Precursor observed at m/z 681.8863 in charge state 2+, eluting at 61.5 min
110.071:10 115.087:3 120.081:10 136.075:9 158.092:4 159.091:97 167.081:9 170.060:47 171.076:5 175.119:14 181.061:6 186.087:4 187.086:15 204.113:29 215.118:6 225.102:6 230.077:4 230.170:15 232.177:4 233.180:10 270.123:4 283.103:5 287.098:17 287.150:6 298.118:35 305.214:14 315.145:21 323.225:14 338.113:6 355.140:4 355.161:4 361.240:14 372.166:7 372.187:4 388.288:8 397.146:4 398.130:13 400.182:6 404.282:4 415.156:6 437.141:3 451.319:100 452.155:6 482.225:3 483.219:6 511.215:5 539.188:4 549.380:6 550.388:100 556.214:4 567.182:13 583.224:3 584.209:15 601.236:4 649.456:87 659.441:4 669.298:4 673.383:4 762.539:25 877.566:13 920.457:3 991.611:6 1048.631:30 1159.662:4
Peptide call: WQGNDIVVK(tmtpro)
Match confidence: 99%
Modified residues: a TMTpro tag on K9; Chemical formula: C56[13C]7H100N14[15N]2O17; Precursor error: -3.5 ppm; Bond coverage: 7 of 8; From protein: Scaffold protein ILK (ILK, Q13418); Location: 212-220; Precursor neutral mass: 1361.758 Da; Order not shown by the fragments: W1-Q2
Fragment matches: y2 550.388, y1 451.319, W immonium 159.091, y3 649.456, b2-17 298.118, y7 1048.631, y4 762.539, b2 315.145, int GND 287.098, b5-17 584.209, intact tag 305.214, y5 877.566, b3 372.166, y6 991.611, int QGND 415.156, a2 287.150, int GNDI 400.182, y8-17 1159.662, b5 601.236, int QG 186.087, b3-17 355.140, int ND 230.077, int QG-28 158.092, b5-18 583.224

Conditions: The sample was sourced from Homo sapiens. For digestion, trypsin was used. Peptides were fragmented with HCD and the spectra were recorded on Orbitrap Exploris 480.